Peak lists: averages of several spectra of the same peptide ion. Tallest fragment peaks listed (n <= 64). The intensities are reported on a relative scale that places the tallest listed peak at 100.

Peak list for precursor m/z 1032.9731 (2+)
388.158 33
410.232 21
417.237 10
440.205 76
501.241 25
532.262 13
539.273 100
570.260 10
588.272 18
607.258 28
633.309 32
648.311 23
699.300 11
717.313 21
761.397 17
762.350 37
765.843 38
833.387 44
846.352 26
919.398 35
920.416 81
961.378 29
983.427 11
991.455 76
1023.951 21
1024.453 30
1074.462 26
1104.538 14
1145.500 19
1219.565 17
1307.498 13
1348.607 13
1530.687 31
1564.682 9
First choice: VQC(cam)LSEEDIASAETDLER
Conf.: confident
Chemical formula: C83H137N23O36S
Calculated mass: 2063.9317 Da
Explained intensity: 66%
Bonds covered: 15 of 17
Stretches of unproven order: L16-R18
Assigned peaks:
388.158 33 = b3
410.232 21 = unassigned
417.237 10 = y3
440.205 76 = unassigned
501.241 25 = b4
532.262 13 = y4
539.273 100 = unassigned
570.260 10 = b5-H2O
588.272 18 = b5
607.258 28 = unassigned
633.309 32 = y5
648.311 23 = unassigned
699.300 11 = b6-H2O
717.313 21 = b6
761.397 17 = unassigned
762.350 37 = y6
765.843 38 = unassigned
833.387 44 = y7
846.352 26 = b7
919.398 35 = y16²⁺
920.416 81 = y8
961.378 29 = b8
983.427 11 = y17²⁺
991.455 76 = y9
1023.951 21 = parent-H2O²⁺
1024.453 30 = parent-NH3²⁺
1074.462 26 = b9
1104.538 14 = y10
1145.500 19 = b10
1219.565 17 = y11
1307.498 13 = unassigned
1348.607 13 = y12
1530.687 31 = unassigned
1564.682 9 = y14

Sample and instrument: Organism: Zea mays. For these spectra the fragmentation method was CID.